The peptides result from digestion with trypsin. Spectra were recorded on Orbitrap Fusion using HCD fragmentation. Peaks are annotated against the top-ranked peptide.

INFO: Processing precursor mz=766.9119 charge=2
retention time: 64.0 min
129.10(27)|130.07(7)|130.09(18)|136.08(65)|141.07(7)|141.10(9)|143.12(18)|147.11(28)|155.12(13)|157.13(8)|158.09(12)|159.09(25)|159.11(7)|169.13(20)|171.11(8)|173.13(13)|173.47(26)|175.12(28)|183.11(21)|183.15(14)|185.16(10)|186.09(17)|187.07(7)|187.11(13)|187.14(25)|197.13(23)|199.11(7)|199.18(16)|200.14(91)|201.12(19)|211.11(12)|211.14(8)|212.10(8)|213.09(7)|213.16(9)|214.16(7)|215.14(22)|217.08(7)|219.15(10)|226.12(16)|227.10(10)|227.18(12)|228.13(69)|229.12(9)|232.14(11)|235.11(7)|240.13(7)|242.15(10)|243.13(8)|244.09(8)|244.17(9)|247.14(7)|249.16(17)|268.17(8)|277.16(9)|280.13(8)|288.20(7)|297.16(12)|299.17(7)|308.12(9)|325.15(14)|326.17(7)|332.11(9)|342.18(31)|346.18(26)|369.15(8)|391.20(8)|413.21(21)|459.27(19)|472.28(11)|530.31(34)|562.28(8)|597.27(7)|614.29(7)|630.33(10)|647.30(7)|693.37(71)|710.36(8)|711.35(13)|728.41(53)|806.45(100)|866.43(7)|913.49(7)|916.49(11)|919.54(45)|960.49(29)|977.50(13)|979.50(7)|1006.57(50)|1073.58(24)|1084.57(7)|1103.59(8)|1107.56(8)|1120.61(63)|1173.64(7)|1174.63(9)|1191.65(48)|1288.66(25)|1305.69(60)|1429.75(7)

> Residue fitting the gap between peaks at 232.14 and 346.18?
The step is 114.04; asparagine (N) has residue mass 114.04 and matches it.

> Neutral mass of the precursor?
(m/z − 1.00728) × 2 = 1531.809 Da.

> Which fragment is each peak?
y1 (175.12), y2 (232.14), y3 (346.18), y4 (459.27), y5 (530.31), y6 (693.37), y7 (806.45), y8 (919.54), y9 (1006.57), y10 (1120.61), y11 (1191.65), y12 (1305.69), b2 (228.13), b3 (342.18), b4 (413.21), b6 (614.29), y1-NH3 (158.09), y10-NH3 (1103.59), y11-H2O (1173.64), y11-NH3 (1174.63), y12-NH3 (1288.66), b2-NH3 (211.11), b3-NH3 (325.15), b6-NH3 (597.27), a2 (200.14), int SI-CO (173.13), int SI-H2O (183.11), int NA (186.09), int II-CO (199.18), int SI (201.12), int II (227.18), int YA (235.11), int IY-CO (249.16), int IY (277.16), int LNA (299.17), immonium Y (136.08)

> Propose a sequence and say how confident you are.
NLNANSIIYALNGR (0.99)

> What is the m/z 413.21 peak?
The peak at m/z 413.21 belongs to b4, i.e. the first 4 residues (NLNA), charge 1+.